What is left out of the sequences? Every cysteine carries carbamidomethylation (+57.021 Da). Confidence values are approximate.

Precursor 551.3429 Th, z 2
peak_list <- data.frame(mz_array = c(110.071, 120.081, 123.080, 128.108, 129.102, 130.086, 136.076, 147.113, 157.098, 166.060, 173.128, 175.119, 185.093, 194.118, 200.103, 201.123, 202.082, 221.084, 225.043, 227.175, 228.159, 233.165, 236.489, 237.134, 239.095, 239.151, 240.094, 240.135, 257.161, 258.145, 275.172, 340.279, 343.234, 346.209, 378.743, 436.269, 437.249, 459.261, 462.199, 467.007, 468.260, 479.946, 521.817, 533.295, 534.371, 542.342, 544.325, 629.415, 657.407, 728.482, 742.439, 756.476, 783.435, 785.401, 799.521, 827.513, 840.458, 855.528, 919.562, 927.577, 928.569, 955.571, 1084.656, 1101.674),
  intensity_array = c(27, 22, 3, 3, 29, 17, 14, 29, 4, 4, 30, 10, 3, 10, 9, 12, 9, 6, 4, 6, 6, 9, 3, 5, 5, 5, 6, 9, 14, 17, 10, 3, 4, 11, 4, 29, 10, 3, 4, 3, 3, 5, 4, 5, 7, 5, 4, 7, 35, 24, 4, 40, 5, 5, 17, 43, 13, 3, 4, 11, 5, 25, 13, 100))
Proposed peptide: [Delta:H(2)C(2)]-RLTFLVAQK
Confidence: 0.75
Not ruled out: something unlisted (prob. 0.25)
Neutral mass: 1100.671 Da
Assignments: [(147.113, "y1+"), (275.172, "y2+"), (346.209, "y3+"), (919.562, "y8+"), (544.325, "b4+"), (657.407, "b5+"), (756.476, "b6+"), (378.743, "b6++"), (827.513, "b7+"), (955.571, "b8+"), (129.102, "y1-H2O+"), (130.086, "y1-NH3+"), (257.161, "y2-H2O+"), (258.145, "y2-NH3+"), (629.415, "a5+"), (728.482, "a6+"), (799.521, "a7+"), (927.577, "a8+"), (542.342, "parent-H2O++"), (1101.674, "parent+"), (120.081, "imm. F")]

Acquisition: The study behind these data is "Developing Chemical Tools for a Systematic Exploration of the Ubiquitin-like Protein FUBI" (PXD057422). Biological source: Homo sapiens. Experimental condition: strain: HEK293T; material: cell lysate pulldown; extract: neutravidin affinity pulldown. Digestion: trypsin. The spectra were recorded on Orbitrap Exploris 480. Processing: isotope clusters collapsed and converted to charge 1; other peaks left as measured.